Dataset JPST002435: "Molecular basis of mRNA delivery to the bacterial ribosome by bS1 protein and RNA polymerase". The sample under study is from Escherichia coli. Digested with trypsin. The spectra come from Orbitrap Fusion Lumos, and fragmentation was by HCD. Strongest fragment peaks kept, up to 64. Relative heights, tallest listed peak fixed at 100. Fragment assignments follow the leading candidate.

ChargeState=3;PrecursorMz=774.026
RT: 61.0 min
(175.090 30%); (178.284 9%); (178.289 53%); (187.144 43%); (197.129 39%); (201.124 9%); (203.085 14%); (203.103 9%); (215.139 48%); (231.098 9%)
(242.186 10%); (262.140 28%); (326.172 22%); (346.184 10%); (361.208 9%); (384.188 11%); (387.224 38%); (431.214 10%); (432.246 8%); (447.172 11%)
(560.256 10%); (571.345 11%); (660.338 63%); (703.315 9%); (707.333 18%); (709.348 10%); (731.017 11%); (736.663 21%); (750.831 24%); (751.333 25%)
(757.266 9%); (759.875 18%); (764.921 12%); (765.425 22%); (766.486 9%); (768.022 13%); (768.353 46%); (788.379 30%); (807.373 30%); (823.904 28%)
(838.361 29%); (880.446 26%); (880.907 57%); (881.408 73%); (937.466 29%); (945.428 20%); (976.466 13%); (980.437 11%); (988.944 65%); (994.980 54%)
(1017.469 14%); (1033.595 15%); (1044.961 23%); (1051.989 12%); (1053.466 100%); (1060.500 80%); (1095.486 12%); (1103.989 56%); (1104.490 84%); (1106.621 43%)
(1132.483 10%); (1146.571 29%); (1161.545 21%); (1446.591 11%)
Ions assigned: 175.090: int MA-CO, 187.144: a_2, 197.129: b_2-H2O, 203.085: int MA, 203.103: int TE-CO, 215.139: b_2, 231.098: int TE, 262.140: y_2, 326.172: b_3-H2O, 361.208: y_3, 431.214: b_4, 432.246: y_4, 447.172: int TESE, 560.256: b_5, 660.338: y_6, 750.831: y_12²⁺, 751.333: y_12²⁺ iso1, 768.022: parent-H2O³⁺, 768.353: parent-NH3³⁺, 807.373: y_13²⁺, 880.907: y_14²⁺, 881.408: y_14²⁺ iso1, 945.428: y_15²⁺, 980.437: b_16²⁺, 988.944: y_16²⁺, 1017.469: y_9, 1044.961: y_17-NH3²⁺, 1053.466: y_17²⁺, 1095.486: y_18-NH3²⁺, 1103.989: y_18²⁺, 1104.490: y_18²⁺ iso1
Proposed peptide: ITESEFLW(diox)QHNQDPMAVDK
ID confidence: 0.85
Chemical formula: C101H150N26O35S
Calculated mass: 2319.0478 Da
Explained intensity: 58%
Protein match: Transaldolase B (talB, P0A871)
Taxon: Escherichia coli